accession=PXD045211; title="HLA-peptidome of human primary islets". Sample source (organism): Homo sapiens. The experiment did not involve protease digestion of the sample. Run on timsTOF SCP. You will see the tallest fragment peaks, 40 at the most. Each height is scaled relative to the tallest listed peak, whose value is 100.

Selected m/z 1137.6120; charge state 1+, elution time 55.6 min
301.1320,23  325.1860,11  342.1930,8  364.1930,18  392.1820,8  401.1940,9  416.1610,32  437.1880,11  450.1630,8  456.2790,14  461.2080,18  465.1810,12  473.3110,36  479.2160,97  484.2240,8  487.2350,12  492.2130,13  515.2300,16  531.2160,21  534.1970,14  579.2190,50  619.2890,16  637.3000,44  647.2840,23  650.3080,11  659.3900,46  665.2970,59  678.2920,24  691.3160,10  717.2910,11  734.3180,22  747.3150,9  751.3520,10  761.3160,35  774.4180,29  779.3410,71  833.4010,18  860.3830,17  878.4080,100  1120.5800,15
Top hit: SLYDWNVKL (high)
Chemical formula: C54H80N12O15
Theoretical neutral mass: 1136.5866 Da
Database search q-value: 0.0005
Protein: Ubiquitin-conjugating enzyme E2 Q1 (UBE2Q1, Q7Z7E8)
Position in protein: 282-290
Observed mass: 1136.605 Da
Explained peaks: 301.13: int. WN | 364.19: b3+ | 392.18: int. LYD | 416.16: int. DWN | 456.28: y4-NH3+ | 461.21: b4-H2O+ | 465.18: int. YDW | 473.31: y4+ | 479.22: b4+ | 515.23: int. DWNV | 579.22: int. YDWN | 637.30: a5+ | 647.28: b5-H2O+ | 659.39: y5+ | 665.30: b5+ | 751.35: a6+ | 774.42: y6+ | 779.34: b6+ | 878.41: b7+ | 1120.58: precursor-NH3+